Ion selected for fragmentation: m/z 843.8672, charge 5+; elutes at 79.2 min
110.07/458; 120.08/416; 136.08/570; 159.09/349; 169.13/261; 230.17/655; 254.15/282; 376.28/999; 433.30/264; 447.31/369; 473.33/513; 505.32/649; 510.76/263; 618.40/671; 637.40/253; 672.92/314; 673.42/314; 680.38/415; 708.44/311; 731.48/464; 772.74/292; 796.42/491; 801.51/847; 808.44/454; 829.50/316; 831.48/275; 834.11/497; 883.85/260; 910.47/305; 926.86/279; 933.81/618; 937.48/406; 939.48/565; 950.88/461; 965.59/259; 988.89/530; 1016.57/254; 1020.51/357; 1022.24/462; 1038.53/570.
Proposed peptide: (tmt)-TFTTQETITNAETAK(tmt)EWFLEAAK(tmt)DPSAVAK(tmt)
Certainty: 90%
PTMs: a TMT 6/10/11-plex tag on the N-terminus, a TMT 6/10/11-plex tag on K15, a TMT 6/10/11-plex tag on K23 and a TMT 6/10/11-plex tag on K30
Chemical formula: C179[13C]16H308N40[15N]4O58
Calculated monoisotopic mass: 4214.2922 Da
Precursor mass error: +1.8 ppm
Bond coverage: 14 of 29
Labelled peaks: 376.28 = y1 | 801.51 = y6 | 230.17 = cleaved tag | 1038.53 = b7 | 1022.24 = y22+++ | 808.44 = b5 | 120.08 = Imm-F | 680.38 = b4 | 937.48 = b6 | 447.31 = y2 | 1020.51 = b7-H2O | 159.09 = Imm-W | 829.50 = y12++ | 672.92 = y9++ | 673.42 = y9++ isotope | 708.44 = y10++ | 926.86 = y19+++ | 883.85 = y18+++ | 637.40 = y8++

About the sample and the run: Derived from Mus musculus. Sample conditions: strain: C57BL/6N; sex: male and female mixed in TMT set. The digestion used trypsin. Fragment spectra were generated by HCD and measured on Orbitrap Exploris 240.